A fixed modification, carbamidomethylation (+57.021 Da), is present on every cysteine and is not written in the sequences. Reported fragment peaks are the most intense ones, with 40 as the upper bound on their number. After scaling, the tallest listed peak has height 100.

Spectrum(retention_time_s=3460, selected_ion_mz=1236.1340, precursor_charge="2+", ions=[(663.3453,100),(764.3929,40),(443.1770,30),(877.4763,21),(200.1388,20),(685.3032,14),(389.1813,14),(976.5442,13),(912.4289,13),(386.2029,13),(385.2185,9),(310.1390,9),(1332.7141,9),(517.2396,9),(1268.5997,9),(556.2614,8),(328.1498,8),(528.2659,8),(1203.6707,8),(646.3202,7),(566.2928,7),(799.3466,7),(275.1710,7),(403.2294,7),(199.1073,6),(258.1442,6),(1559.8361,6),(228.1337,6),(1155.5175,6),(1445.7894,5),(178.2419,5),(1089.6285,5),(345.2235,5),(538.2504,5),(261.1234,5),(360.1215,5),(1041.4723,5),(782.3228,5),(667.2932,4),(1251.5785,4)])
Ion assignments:
663.35  y5
764.39  y6
443.18  PTED internal
877.48  y7
200.14  a2
685.30  PTEDLE internal
389.18  PYQ internal
976.54  y8
912.43  b8
386.20  y3-NH3
385.22  y3-H2O
310.14  PTE-H2O internal
1332.71  y11
517.24  PYQQ internal
1268.60  b11
556.26  PTEDL internal
328.15  PTE internal
1203.67  y10
646.32  y5-NH3
566.29  y4
275.17  y2
403.23  y3
199.11  PT internal
258.14  y2-NH3
1559.84  y13
228.13  b2
1445.79  y12
1089.63  y9
538.25  b5-NH3
261.12  PY internal
1251.58  b11-NH3
Peptide matches:
1. NIPTEDLENLENLVLTPYQQK, probability 0.95
Formula: C109H175N27O38 | Theoretical neutral mass: 2470.2591 Da | Precursor mass error: -2.3 ppm | Cleavages seen: 13 of 20 | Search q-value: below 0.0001

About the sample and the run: Organism(s): Prevotella intermedia ATCC 25611 = DSM 20706. Sample conditions: strain: ATCC 25611; medium: brain-heart infusion and tryptic soy broth with hemin, vitamin K and cysteine; time: 24 h growth. Cleaved with trypsin. The experiment used Orbitrap Fusion Lumos as its mass spectrometer.